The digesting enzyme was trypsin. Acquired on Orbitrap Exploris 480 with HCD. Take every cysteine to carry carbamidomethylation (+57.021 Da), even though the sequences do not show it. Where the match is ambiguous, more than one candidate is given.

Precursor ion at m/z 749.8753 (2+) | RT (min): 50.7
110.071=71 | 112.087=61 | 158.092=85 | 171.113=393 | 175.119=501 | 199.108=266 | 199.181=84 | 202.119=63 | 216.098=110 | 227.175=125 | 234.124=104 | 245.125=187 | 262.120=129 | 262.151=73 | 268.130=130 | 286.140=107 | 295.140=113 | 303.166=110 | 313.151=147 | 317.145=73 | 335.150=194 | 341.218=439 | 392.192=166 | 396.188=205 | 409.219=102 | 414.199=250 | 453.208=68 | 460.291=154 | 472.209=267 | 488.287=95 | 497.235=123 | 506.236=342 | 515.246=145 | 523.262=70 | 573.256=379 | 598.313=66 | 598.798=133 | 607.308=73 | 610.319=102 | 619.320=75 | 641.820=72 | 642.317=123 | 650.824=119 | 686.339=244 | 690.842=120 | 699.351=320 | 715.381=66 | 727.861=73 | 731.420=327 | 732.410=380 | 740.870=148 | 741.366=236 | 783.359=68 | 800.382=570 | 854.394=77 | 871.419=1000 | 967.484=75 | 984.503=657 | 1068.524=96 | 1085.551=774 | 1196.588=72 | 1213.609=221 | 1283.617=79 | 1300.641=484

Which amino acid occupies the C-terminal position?
The residue is arginine (R).

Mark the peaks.
110.071 immonium H, 112.087 immonium R-NH3, 158.092 y1-NH3, 171.113 a2, 175.119 y1, 199.108 b2, 216.098 int SQ, 268.130 b3-H2O, 286.140 b3, 295.140 int PSQ-H2O, 313.151 int PSQ, 317.145 int SQT, 335.150 y2, 396.188 b4-H2O, 414.199 b4, 472.209 y3, 497.235 b5-H2O, 515.246 b5, 573.256 y4, 598.798 y10-NH3++, 607.308 y10++, 610.319 b6-H2O, 641.820 y11-H2O++, 642.317 y11-NH3++, 650.824 y11++, 686.339 y5, 690.842 y12-NH3++, 699.351 y12++, 740.870 precursor-H2O++, 741.366 precursor-NH3++, 783.359 y6-NH3, 800.382 y6, 854.394 y7-NH3, 871.419 y7, 967.484 y8-NH3, 984.503 y8, 1068.524 y9-NH3, 1085.551 y9, 1196.588 y10-NH3, 1213.609 y10, 1283.617 y11-NH3, 1300.641 y11

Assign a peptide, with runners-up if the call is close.
TPSQTLANLTHCR (prob. 99%)

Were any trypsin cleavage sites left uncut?
No.